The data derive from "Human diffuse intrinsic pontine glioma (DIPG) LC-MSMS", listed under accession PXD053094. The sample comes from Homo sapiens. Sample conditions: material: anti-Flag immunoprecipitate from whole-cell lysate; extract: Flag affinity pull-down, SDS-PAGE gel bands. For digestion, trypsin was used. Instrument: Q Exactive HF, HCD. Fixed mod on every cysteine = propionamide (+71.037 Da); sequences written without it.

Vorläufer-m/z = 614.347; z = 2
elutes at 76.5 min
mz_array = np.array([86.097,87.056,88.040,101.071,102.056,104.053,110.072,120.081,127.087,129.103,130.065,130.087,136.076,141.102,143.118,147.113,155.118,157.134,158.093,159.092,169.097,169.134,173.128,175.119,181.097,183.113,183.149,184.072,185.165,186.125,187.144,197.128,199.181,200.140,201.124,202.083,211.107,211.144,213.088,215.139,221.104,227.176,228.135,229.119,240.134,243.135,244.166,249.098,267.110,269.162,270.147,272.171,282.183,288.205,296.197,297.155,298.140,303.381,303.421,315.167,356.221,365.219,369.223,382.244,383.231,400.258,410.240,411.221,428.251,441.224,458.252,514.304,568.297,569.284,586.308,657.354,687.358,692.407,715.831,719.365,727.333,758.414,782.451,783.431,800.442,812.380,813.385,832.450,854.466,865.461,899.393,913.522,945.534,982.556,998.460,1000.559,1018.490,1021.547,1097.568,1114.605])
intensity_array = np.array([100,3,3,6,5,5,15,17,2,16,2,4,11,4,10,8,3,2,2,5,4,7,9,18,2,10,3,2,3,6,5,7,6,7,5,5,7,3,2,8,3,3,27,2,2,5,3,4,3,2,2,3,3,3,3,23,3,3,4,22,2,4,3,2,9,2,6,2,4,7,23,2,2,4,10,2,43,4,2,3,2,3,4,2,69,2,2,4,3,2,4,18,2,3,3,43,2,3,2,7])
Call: LNSILTQPWR
Confidence: 99%
Runners-up: none found
Mods: none
Calculated monoisotopic mass: 1226.6772 Da
Matched intensity: 67%
Cleavages seen: 8 of 9
Protein match: Protein virilizer homolog (VIRMA, Q69YN4)
Protein positions: 979-988
Protein's organism: Homo sapiens
Residues whose order the peaks leave open: P8-W9
Assignments: 86.097 is immonium L/I | 87.056 is immonium N | 101.071 is immonium Q | 158.093 is y1-NH3 | 159.092 is immonium W | 173.128 is SI-CO internal | 175.119 is y1 | 183.113 is SI-H2O internal | 184.072 is NS-H2O internal | 187.144 is LT-CO internal | 197.128 is LT-H2O internal | 199.181 is IL-CO internal | 200.140 is a2 | 201.124 is SI internal | 202.083 is NS internal | 211.107 is b2-NH3 | 215.139 is LT internal | 227.176 is IL internal | 228.135 is b2 | 297.155 is b3-H2O | 298.140 is b3-NH3 | 315.167 is b3 | 400.258 is a4 | 410.240 is b4-H2O | 411.221 is b4-NH3 | 428.251 is b4 | 441.224 is y3-NH3 | 458.252 is y3 | 568.297 is y4-H2O | 569.284 is y4-NH3 | 586.308 is y4 | 687.358 is y5 | 800.442 is y6 | 913.522 is y7 | 982.556 is y8-H2O | 1000.559 is y8 | 1097.568 is y9-NH3 | 1114.605 is y9